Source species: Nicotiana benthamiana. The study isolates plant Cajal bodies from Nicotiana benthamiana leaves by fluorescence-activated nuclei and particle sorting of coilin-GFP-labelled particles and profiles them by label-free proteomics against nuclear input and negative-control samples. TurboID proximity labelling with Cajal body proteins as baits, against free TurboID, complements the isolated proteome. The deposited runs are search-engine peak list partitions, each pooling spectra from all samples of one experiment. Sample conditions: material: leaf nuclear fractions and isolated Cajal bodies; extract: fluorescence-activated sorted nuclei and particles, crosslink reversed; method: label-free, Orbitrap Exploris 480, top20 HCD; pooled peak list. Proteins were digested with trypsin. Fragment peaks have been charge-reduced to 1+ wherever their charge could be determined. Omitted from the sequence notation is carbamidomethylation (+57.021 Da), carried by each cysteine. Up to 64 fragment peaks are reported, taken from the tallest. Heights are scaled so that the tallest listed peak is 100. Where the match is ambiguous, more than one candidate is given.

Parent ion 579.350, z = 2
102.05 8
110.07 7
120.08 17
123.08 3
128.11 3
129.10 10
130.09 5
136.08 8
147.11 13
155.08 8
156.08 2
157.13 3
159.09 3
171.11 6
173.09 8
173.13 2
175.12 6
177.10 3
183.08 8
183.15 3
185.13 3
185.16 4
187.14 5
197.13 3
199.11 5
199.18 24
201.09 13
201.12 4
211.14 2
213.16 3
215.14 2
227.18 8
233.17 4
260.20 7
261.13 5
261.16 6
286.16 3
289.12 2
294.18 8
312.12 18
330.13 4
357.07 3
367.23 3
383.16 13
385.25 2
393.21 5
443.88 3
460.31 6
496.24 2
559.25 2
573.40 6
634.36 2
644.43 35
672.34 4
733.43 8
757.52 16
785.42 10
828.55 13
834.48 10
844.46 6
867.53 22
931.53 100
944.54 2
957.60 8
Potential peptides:
#1 LLPTVM[+15.9949]NLLK, probability 99%
Modifications: oxidation on M6
Chemical formula: C53H96N12O14S
Intensity explained: 42%
Cleavages seen: 7 of 9
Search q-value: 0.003
Protein: Protein ROOT HAIR DEFECTIVE 3 homolog (LOC104220115, A0A1U7W4M5)
Protein positions: 747-756
Fragment annotation: 129.10 is y1-H2O, 130.09 is y1-NH3, 147.11 is y1, 199.18 is a2, 227.18 is b2, 260.20 is y2, 559.25 is int(PTVM[+15.9949]N), 634.36 is y5, 672.34 is int(PTVM[+15.9949]NL), 733.43 is y6, 785.42 is b7, 834.48 is y7, 867.53 is y8-CH4SO, 931.53 is y8